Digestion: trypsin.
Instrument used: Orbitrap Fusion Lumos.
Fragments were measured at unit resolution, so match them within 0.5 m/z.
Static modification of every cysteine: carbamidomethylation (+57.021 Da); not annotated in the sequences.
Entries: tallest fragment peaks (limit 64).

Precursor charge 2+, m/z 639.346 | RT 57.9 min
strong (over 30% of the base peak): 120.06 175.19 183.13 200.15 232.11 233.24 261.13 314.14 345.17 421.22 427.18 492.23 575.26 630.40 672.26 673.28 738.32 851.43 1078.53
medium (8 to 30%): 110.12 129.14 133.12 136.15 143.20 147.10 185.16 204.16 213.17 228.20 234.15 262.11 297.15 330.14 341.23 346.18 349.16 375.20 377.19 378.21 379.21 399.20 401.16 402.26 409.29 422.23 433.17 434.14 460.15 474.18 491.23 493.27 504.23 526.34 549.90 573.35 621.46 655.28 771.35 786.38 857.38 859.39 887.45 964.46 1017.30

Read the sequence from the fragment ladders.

Precursor m/z 639.346 at 2+ works out to 1276.677 Da neutral mass.

Start at 19.018 (water plus a proton) and follow the y series from the C-terminus:
y1 175.19: +156.17 = R
y3 375.20: +200.01 = maybe A + E, or L/I + S, or T + V; order not shown
y4 474.18: +98.98 = V
y5 575.26: +101.08 = T
y6 738.32: +163.06 = Y
y7 851.43: +113.11 = L/I
y8 964.46: +113.03 = L/I
y9 1078.53: +114.07 = N
Gap from the last y ion to MH+: 199.15 = maybe A + K/Q; order not shown

From the N-terminus, the b series, with one proton (1.007) as its origin:
b2 200.15: +199.14 = maybe A + K/Q; order not shown
b3 314.14: +113.99 = N
b4 427.18: +113.04 = L/I

Putting the steps together: <199.14>NLLYTV<200.01>R. This is not a full sequence. L stands for leucine or isoleucine, which have the same mass.

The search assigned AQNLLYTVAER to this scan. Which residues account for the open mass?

AQ weighs 199.096, for the gap of 199.14.
AE weighs 200.080, for the gap of 200.01.
Its calculated mass is 1276.678 Da, and the precursor gives 1276.677.

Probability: 99%
Fragment matches: 136.15 (immonium Y); 175.19 (y1); 183.13 (b2-NH3); 200.15 (b2); 297.15 (b3-NH3); 314.14 (b3); 375.20 (y3); 399.20 (a4); 427.18 (b4); 474.18 (y4); 575.26 (y5); 630.40 (precursor-H2O++); 738.32 (y6); 786.38 (b7-H2O); 851.43 (y7); 964.46 (y8); 1078.53 (y9)